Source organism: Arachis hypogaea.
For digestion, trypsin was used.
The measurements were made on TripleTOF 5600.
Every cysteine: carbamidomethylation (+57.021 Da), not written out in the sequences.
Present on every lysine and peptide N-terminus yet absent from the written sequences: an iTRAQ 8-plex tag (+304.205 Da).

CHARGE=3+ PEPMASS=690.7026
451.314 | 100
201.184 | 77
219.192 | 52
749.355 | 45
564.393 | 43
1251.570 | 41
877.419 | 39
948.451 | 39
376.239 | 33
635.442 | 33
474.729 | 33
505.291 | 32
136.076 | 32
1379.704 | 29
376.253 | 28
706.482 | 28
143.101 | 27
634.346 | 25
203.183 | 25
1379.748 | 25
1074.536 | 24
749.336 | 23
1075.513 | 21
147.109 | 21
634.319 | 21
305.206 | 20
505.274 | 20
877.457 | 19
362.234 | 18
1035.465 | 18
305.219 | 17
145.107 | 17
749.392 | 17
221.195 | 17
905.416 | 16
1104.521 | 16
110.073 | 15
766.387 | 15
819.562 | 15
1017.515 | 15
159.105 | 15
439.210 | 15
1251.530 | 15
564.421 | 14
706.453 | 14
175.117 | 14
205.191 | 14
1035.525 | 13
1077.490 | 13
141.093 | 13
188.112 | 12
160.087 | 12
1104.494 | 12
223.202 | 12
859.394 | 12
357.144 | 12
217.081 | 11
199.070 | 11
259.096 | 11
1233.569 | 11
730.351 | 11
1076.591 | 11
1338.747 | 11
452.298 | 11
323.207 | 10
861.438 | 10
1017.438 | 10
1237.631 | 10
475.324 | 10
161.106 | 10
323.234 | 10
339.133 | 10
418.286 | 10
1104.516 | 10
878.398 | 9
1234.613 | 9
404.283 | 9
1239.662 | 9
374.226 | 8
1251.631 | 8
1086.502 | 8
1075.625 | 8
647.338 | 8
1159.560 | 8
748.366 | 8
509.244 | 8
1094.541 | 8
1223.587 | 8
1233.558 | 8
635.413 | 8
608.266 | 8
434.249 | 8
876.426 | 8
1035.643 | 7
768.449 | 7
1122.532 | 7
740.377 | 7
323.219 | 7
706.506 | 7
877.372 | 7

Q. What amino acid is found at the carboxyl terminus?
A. K = lysine.

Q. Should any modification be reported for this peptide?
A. The answer is no.

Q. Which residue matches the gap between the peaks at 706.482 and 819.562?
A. A residue mass of 113.084, that of leucine or isoleucine (L/I), matches the observed gap of 113.080.

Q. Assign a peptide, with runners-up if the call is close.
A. AEEDQASSEIAALK (0.99)

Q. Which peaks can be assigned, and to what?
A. 376.253 (b1) | 451.314 (y1) | 505.291 (b2) | 564.393 (y2) | 634.346 (b3) | 635.442 (y3) | 706.482 (y4) | 749.355 (b4) | 819.562 (y5) | 859.394 (b5-18) | 877.419 (b5) | 948.451 (b6) | 1035.643 (y7) | 1104.516 (b8-18) | 1122.532 (b8) | 1233.558 (b9-18) | 1251.570 (b9)